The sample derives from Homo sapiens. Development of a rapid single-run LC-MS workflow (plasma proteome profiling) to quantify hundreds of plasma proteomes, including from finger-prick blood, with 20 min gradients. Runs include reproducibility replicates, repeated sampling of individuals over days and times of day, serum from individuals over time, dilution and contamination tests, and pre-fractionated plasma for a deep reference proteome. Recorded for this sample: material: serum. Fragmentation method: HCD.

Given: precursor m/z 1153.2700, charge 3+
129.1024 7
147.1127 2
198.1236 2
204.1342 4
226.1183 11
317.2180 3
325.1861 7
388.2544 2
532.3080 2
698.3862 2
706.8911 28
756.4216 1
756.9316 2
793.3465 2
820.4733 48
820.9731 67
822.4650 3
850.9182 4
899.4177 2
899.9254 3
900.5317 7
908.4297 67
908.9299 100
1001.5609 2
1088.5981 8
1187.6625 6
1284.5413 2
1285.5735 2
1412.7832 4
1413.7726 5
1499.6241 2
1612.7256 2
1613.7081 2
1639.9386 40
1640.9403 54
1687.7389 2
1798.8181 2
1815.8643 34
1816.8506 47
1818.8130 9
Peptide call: [+42.0106]-RVKDLATVYVDVLKDSGRDYVSQFEGSALGK (prob. 0.90)
Modifications: acetylation on the N-terminus; Elemental formula: C153H245N41O50; Calculated mass: 3456.7889 Da; Intensity explained: 40%; Protein match: Apolipoprotein A-I (APOA1, P02647); Location: 34-64; Protein's organism: Homo sapiens; Order not fixed by the main ion series: R1-Y9, V10-K14, S16-E25, G26-S27
Peak assignments: y1-H2O+ = 129.1024; y1+ = 147.1127; y2+ = 204.1342; y3+ = 317.2180; y4+ = 388.2544; y6+ = 532.3080; y16++ = 850.9182; y17-H2O++ = 899.4177; y17-NH3++ = 899.9254; y17++ = 908.4297; y17++ 13C = 908.9299; b9+ = 1088.5981; y17-NH3+ = 1798.8181; y17+ = 1815.8643